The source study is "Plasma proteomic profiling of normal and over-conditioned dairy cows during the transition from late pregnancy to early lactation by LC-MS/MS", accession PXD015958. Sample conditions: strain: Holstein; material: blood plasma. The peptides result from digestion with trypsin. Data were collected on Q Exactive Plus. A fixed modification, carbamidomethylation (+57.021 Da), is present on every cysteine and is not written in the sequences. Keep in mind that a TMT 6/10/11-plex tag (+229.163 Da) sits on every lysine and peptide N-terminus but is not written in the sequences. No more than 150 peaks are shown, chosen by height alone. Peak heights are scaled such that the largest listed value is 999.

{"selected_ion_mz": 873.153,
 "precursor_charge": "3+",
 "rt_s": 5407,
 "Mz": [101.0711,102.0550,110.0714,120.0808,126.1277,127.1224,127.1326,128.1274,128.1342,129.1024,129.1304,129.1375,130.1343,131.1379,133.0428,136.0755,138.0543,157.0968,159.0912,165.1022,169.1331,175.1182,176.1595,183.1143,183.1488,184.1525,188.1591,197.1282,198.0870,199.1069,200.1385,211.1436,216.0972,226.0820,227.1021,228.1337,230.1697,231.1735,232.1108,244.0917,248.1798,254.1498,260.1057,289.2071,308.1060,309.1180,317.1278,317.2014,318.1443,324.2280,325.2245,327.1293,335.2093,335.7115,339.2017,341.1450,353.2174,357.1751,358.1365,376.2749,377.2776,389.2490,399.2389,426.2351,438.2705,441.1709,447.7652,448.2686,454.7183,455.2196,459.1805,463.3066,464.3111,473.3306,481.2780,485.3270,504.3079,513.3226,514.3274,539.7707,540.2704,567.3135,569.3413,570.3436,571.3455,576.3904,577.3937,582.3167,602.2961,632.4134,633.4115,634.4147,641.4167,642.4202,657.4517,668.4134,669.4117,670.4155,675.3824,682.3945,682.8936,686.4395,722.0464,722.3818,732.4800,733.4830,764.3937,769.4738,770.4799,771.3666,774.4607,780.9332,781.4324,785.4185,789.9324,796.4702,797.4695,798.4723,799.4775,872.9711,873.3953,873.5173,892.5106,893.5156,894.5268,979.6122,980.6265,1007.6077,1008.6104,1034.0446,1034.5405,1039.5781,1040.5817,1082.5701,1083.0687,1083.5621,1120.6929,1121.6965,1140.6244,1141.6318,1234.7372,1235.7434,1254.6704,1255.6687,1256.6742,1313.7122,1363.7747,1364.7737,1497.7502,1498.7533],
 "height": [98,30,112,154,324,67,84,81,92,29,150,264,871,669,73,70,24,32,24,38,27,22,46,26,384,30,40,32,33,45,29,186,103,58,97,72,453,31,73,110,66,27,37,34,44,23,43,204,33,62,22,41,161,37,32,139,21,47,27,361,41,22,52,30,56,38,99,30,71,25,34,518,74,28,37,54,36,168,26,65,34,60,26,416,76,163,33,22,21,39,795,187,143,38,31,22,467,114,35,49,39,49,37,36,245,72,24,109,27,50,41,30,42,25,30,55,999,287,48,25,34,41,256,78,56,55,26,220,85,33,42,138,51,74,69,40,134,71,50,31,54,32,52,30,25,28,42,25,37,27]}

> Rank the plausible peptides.
  SPVGVQPILNENTFCVGLSK (firm)

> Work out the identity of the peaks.
101.0711 = imm(Q); 102.0550 = imm(E); 120.0808 = imm(F); 126.1277 = reporter ion; 127.1224 = reporter ion; 127.1326 = reporter ion; 128.1274 = reporter ion; 128.1342 = reporter ion; 129.1024 = int VG-CO; 129.1304 = reporter ion; 129.1375 = reporter ion; 130.1343 = reporter ion; 131.1379 = reporter ion; 133.0428 = imm(C(cam)); 157.0968 = int VG; 169.1331 = int PV-CO; 183.1488 = int PI-CO; 184.1525 = int PI-CO 13C; 197.1282 = int PV; 198.0870 = int NT-H2O; 200.1385 = int VQ-CO; 211.1436 = int PI; 216.0972 = int NT; 226.0820 = int NE-H2O; 228.1337 = int VQ; 230.1697 = intact tag; 231.1735 = intact tag 13C; 232.1108 = int CV-CO; 244.0917 = int NE; 254.1498 = int PVG; 260.1057 = int CV; 289.2071 = a1; 308.1060 = int FC; 317.1278 = int CVG; 317.2014 = b1; 324.2280 = int PIL; 339.2017 = int QPI; 353.2174 = int PVGV; 357.1751 = int LNE; 358.1365 = int NEN; 376.2749 = y1; 377.2776 = y1 13C; 438.2705 = int VQPI; 459.1805 = int NENT; 463.3066 = y2; 464.3111 = y2 13C; 481.2780 = int PVGVQ; 485.3270 = a3; 513.3226 = b3; 514.3274 = b3 13C; 567.3135 = int PILNE; 570.3436 = b4; 571.3455 = b4 13C; 576.3904 = y3; 577.3937 = y3 13C; 633.4115 = y4; 634.4147 = y4 13C; 641.4167 = a5; 642.4202 = a5 13C; 669.4117 = b5; 670.4155 = b5 13C; 732.4800 = y5; 733.4830 = y5 13C; 769.4738 = a6; 770.4799 = a6 13C; 797.4695 = b6; 798.4723 = b6 13C; 799.4775 = b6 13C2; 892.5106 = y6; 893.5156 = y6 13C; 894.5268 = y6 13C2; 979.6122 = a8; 1007.6077 = b8; 1008.6104 = b8 13C; 1039.5781 = y7; 1040.5817 = y7 13C; 1120.6929 = b9; 1121.6965 = b9 13C; 1140.6244 = y8; 1141.6318 = y8 13C; 1234.7372 = b10; 1235.7434 = b10 13C; 1254.6704 = y9; 1255.6687 = y9 13C; 1256.6742 = y9 13C2; 1363.7747 = b11; 1364.7737 = b11 13C; 1497.7502 = y11; 1498.7533 = y11 13C